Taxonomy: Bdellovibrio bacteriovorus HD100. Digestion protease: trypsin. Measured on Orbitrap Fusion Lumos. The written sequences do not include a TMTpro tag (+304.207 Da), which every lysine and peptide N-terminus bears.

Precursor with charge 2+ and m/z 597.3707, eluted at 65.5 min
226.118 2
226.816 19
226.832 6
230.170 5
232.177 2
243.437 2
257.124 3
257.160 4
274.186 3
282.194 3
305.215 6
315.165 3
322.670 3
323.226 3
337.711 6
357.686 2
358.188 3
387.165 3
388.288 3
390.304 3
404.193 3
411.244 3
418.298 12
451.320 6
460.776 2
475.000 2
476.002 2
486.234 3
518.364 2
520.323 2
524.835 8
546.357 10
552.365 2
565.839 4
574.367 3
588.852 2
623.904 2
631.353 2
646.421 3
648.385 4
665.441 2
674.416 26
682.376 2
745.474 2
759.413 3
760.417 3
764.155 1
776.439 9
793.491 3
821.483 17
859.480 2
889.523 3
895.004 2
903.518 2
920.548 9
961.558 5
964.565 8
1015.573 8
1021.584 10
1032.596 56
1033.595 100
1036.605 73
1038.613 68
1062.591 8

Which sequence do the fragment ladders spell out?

The precursor is at m/z 597.3707, its charge is 2+, and its neutral mass is 1192.727 Da.

y ions, from the C-terminus, starting at water plus a proton (19.018):
y2 274.186: +255.168 = a gap that may be R + V (this step gives no order)
y4 520.323: +246.137 = a gap that may be F + V (this step gives no order)
y5 648.385: +128.062 = Q
y6 776.439: +128.054 = Q
The last y ion falls 417.30 short of MH+, which corresponds to L/I with the terminal +304.21

In the b series, reading runs from the N-terminus and begins at a proton (1.007):
b1 418.298: +417.291 = L/I with the terminal +304.21
b2 546.357: +128.059 = Q
b3 674.416: +128.059 = Q
b4 821.483: +147.067 = F
b5 920.548: +99.065 = V
Last b ion to MH+ minus water: 255.18 = a gap that may be R + V (this step gives no order)

Result: LQQFV(255.168 Da), incomplete where a mass is shown. Mass does not tell L from I, so L stands for either.

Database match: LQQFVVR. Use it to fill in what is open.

255.168 Da is VR, whose residues add up to 255.170.
Total: 1192.725 Da calculated, 1192.727 Da from the precursor.

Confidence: confident, 99%
Interpreted peaks: 274.19 y2, 520.32 y4, 648.39 y5, 776.44 y6, 418.30 b1, 546.36 b2, 674.42 b3, 821.48 b4, 920.55 b5, 257.16 y2-NH3, 631.35 y5-NH3, 759.41 y6-NH3, 903.52 b5-NH3, 390.30 a1, 518.36 a2, 646.42 a3, 793.49 a4, 588.85 precursor-NH3 2+, 305.22 whole tag